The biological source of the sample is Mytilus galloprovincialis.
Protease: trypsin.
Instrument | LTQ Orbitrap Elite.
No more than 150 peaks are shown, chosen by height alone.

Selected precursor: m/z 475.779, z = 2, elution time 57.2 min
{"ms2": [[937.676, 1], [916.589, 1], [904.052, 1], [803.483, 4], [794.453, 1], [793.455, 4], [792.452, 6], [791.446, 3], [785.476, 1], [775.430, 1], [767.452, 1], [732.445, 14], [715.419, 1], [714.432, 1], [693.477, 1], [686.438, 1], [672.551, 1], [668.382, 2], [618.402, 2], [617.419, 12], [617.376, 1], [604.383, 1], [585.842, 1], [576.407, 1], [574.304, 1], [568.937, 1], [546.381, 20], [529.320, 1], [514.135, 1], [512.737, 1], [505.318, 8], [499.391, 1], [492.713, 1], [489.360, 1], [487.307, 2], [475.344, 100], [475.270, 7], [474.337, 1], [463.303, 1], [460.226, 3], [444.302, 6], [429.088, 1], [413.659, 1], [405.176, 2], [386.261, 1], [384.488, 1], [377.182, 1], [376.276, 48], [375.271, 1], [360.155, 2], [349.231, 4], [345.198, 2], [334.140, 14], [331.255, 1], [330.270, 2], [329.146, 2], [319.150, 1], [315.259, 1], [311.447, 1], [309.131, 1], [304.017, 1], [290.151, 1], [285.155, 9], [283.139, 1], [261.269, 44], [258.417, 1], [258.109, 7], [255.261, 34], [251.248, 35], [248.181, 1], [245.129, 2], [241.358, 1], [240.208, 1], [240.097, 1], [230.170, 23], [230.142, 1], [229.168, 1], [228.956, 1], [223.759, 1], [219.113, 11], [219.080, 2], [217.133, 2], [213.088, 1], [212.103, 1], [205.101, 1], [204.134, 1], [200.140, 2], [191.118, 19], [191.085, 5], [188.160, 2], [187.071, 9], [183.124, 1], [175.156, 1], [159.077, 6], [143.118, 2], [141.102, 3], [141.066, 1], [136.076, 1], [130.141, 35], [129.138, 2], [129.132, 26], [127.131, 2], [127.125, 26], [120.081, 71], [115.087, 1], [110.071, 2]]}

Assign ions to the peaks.
120.081: immonium F | 127.125: tag reporter | 127.131: tag reporter | 129.132: tag reporter | 129.138: tag reporter | 130.141: tag reporter | 159.077: int AD-28 | 187.071: int AD | 191.118: a2 | 219.113: b2 | 230.170: whole tag | 258.109: int ADA | 329.146: int ADAA | 334.140: b3 | 376.276: y1 | 377.182: a4 | 405.176: b4 | 546.381: y3 | 617.419: y4 | 714.432: y5-18 | 715.419: y5-17 | 732.445: y5 | 785.476: y6-18 | 803.483: y6

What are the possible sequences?
FADAAVK[+229.1629] (95%)

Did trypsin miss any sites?
There are none.

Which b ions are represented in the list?
b2, b3 and b4.

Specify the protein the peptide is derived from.
Leucyl aminopeptidase (MGAL_10B063438, A0A8B6EFR5), residues 90 to 96 (not unique: other genes encoding it, 1).